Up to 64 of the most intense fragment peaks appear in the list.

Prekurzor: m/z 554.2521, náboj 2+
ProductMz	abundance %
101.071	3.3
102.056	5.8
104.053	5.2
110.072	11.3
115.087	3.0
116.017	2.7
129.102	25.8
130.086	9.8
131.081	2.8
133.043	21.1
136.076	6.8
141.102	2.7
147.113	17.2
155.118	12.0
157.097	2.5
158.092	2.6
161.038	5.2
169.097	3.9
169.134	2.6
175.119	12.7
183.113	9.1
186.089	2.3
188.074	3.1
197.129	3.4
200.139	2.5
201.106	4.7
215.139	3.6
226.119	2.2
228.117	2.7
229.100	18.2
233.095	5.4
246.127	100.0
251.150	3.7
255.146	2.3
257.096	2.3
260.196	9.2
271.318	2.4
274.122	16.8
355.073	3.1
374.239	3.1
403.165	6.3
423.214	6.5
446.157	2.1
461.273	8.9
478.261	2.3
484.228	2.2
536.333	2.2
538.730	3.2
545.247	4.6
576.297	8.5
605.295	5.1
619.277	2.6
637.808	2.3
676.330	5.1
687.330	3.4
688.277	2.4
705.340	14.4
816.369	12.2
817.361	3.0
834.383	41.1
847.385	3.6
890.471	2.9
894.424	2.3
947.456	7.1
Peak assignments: 246.13 a2 | 834.38 y7 | 129.10 y1-H2O | 133.04 a1 | 147.11 y1 | 274.12 b2 | 705.34 y6 | 816.37 y7-H2O | 130.09 y1-NH3 | 260.20 y2 | 461.27 y4 | 576.30 y5 | 403.17 b3 | 102.06 imm. E | 545.25 p-H2O++ | 687.33 y6-H2O | 374.24 y3 | 817.36 y7-NH3
Call: C[Carbamidomethyl]LEEDSNLK
Probability correct: 99%
Modified residues: carbamidomethylation on C1; Calculated monoisotopic mass: 1106.4914 Da; Matched intensity: 61%; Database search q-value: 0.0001; Taxon: Mus musculus; Order not shown by the fragments: C1-L2

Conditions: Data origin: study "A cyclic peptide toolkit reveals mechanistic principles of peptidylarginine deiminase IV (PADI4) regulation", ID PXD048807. The sample was taken from Mus musculus. Sample details: strain: E14 mouse embryonic stem cells; material: cell lysate; genotype: stable expression of human PADI4; extract: cyclic peptide pull-down. Cleaved with trypsin. Instrument: Q Exactive, HCD.